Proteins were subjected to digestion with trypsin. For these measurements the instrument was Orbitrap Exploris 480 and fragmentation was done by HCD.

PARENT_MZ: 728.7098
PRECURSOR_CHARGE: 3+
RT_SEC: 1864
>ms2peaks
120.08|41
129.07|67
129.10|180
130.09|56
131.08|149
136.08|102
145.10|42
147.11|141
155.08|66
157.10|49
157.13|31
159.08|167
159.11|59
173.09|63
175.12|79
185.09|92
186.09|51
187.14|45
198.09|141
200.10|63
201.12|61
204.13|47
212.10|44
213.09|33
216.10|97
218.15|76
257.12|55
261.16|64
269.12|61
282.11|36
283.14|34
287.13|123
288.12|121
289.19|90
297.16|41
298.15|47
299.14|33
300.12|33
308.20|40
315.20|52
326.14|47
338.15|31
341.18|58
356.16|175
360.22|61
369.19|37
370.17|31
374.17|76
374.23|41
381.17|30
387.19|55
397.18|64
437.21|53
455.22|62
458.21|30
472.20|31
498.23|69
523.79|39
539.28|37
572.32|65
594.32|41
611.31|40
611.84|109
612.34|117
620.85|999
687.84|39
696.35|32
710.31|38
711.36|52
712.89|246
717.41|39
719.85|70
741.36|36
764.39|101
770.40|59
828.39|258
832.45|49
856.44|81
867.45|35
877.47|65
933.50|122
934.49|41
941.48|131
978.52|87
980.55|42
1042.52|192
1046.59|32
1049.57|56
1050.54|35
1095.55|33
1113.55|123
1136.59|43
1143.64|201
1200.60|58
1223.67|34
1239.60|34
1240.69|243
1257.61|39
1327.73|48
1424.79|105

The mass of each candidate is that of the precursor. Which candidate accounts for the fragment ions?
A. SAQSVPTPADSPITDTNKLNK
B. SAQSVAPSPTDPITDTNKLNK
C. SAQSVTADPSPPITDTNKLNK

Final answer: C, SAQSVTADPSPPITDTNKLNK.

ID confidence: 99%
Fragment matches: 620.85 is y11++, 712.89 is y13++, 1240.69 is y11, 1143.64 is y10, 129.10 is y1-H2O, 356.16 is b4-H2O, 159.08 is b2, 131.08 is y2++, 147.11 is y1, 198.09 is int QS-H2O, 287.13 is b3, 933.50 is y8, 288.12 is int TAD, 612.34 is y11-NH3++, 611.84 is y11-H2O++, 1424.79 is y13, 216.10 is int QS, 185.09 is int PS, 856.44 is y16++, 374.17 is b4, 155.08 is int TA-H2O, 572.32 is y10++, 261.16 is y2, 200.10 is int AQ, 173.09 is int TA, 455.22 is b5-H2O, 269.12 is b3-H2O, 201.12 is int VT, 770.40 is y14++, 130.09 is y1-NH3, 387.19 is int VTAD, 157.10 is int PS-CO, 832.45 is y7, 1327.73 is y12, 145.10 is int TA-CO, 308.20 is int PPI, 523.79 is y9++, 717.41 is y6, 282.11 is int DPS-H2O, 1223.67 is y11-NH3, 213.09 is int DP, 300.12 is int DPS, 1046.59 is y9